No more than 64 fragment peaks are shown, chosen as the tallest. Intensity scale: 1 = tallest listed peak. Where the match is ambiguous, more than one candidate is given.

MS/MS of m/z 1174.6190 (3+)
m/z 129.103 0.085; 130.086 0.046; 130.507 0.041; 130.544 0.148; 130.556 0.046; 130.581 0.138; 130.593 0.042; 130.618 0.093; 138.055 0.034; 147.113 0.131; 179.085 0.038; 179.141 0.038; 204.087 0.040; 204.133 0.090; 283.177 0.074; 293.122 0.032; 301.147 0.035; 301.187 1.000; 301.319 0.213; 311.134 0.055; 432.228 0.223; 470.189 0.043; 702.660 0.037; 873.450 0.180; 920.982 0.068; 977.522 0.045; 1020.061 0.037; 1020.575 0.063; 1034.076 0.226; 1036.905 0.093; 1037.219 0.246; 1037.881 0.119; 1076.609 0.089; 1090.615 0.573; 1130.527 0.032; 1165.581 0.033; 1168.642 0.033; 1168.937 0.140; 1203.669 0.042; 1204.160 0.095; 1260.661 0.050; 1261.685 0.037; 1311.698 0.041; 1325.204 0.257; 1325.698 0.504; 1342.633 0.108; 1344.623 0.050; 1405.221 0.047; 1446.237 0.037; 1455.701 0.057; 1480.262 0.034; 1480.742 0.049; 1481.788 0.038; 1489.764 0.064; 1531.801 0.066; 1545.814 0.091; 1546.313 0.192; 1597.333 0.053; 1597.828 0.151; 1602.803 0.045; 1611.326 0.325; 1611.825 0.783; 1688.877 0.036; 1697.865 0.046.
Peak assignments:
| m/z | ion |
|---|---|
| 129.10 | y1-H2O |
| 130.09 | y1-NH3 |
| 147.11 | y1 |
| 204.13 | y2 |
| 283.18 | y3-H2O |
| 301.19 | y3 |
| 432.23 | y4 |
| 470.19 | internal PENE |
| 873.45 | y9 |
| 920.98 | b18^2+ |
| 977.52 | b19^2+ |
| 1034.08 | b20^2+ |
| 1090.62 | b21^2+ |
| 1168.94 | precursor-NH3^3+ |
| 1203.67 | b23^2+ |
| 1260.66 | b24^2+ |
| 1325.20 | b25^2+ |
| 1325.70 | b25^2+ M+1 |
| 1342.63 | y13 |
| 1455.70 | y14 |
| 1480.26 | b29-H2O^2+ |
| 1480.74 | b29-NH3^2+ |
| 1489.76 | y29-NH3^2+ |
| 1545.81 | b30^2+ |
| 1546.31 | y30-NH3^2+ |
| 1602.80 | b31-NH3^2+ |
| 1611.33 | b31^2+ |
| 1611.83 | b31^2+ M+1 |
Hits: {"IANDIRFLGSGPRSGLGELILPENEPGSSIMPGK": "90%"}
Elemental formula: C154H253N43O49S | Backbone bonds with an ion: 11 of 33 | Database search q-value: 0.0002 | Protein's organism: Mus musculus

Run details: Sample source (organism): Mus musculus. Sample details: strain: C57BL/10J; extract: SDS lysate, MED FASP LysC and trypsin digest. The digesting enzyme was trypsin. Instrument used: Q Exactive HF. Fragmentation used: HCD.